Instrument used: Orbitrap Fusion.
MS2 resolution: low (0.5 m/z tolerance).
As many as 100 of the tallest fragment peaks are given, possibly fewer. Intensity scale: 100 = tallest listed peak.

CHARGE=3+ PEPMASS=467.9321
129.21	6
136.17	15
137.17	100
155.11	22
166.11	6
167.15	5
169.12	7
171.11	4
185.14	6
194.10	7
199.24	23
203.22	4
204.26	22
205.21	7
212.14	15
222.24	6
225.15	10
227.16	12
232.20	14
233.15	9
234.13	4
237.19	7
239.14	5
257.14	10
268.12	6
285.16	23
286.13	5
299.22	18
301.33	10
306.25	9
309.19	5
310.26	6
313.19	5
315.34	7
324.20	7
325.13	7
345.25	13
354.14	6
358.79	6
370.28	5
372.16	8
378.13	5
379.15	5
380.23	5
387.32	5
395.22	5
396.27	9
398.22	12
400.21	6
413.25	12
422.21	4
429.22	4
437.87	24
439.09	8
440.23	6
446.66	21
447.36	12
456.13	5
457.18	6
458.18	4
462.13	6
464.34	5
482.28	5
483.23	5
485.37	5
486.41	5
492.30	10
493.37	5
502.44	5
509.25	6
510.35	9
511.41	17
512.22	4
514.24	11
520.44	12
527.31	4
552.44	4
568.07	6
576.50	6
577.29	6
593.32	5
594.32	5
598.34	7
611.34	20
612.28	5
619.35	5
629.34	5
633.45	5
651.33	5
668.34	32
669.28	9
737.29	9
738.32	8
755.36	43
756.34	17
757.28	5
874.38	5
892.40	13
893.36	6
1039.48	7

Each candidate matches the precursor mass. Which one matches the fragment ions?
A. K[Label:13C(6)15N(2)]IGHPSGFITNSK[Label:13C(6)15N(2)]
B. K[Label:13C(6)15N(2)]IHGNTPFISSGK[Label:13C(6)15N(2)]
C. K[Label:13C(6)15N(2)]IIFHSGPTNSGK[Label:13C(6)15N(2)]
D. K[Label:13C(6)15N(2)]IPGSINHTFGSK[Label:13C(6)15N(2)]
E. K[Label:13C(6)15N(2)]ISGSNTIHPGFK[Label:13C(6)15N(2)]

Option: C; peptide: K[Label:13C(6)15N(2)]IIFHSGPTNSGK[Label:13C(6)15N(2)]. Matched b and y ions by option: 8 for A, 13 for B, 21 for C, 7 for D and 8 for E.

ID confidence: secure
Peak annotations:
137.17  y1-H2O
155.11  y1
194.10  y2-H2O
212.14  y2
222.24  a2
232.20  b2-H2O
299.22  y3
306.25  y6²⁺
345.25  b3-H2O
395.22  y4-H2O
396.27  b7²⁺
413.25  y4
437.87  y9-H2O²⁺
446.66  y9²⁺
492.30  b4-H2O
510.35  b4
511.41  y10-H2O²⁺
514.24  y5
520.44  y10²⁺
611.34  y6
612.28  y6 iso1
633.45  y12²⁺
668.34  y7
669.28  y7 iso1
755.36  y8
756.34  y8 iso1
892.40  y9
893.36  y9 iso1
1039.48  y10